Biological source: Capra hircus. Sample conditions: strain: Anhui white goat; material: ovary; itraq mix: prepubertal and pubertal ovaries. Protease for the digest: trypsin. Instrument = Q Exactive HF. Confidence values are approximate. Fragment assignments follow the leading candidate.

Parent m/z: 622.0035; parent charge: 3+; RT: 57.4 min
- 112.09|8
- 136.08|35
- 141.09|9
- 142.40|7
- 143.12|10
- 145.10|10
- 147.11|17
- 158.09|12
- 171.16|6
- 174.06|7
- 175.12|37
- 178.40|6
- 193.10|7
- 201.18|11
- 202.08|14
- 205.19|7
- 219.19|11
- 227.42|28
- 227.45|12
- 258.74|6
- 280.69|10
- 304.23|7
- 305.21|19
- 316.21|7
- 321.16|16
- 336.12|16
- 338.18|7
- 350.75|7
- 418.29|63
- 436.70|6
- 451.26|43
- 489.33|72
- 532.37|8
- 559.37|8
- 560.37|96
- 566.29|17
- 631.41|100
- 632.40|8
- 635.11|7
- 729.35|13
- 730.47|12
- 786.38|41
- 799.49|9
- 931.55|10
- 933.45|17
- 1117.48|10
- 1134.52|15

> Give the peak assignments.
175.12 y(1)+, 338.18 y(2)+, 451.26 y(3)+, 566.29 y(4)+, 729.35 y(5)+, 786.38 y(6)+, 933.45 y(7)+, 1134.52 y(9)+, 418.29 b(1)+, 489.33 b(2)+, 560.37 b(3)+, 631.41 b(4)+, 730.47 b(5)+, 931.55 b(7)+, 158.09 y(1)-NH3+, 321.16 y(2)-NH3+, 1117.48 y(9)-NH3+, 799.49 b(6)-H2O+, 532.37 a(3)+, 202.08 internal-SN, 336.12 internal-GYD, 112.09 imm R-NH3, 136.08 imm Y, 305.21 tag ion

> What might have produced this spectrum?
[+304.2054]-LAAAVSNFGYDLYR
Est. probability: 99%

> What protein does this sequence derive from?
Pigment epithelium-derived factor (SERPINF1, Q95121, Bos taurus), residues 52 to 65 (not unique: other genes encoding it, 3).

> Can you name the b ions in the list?
b1, b2, b3, b4, b5 and b7.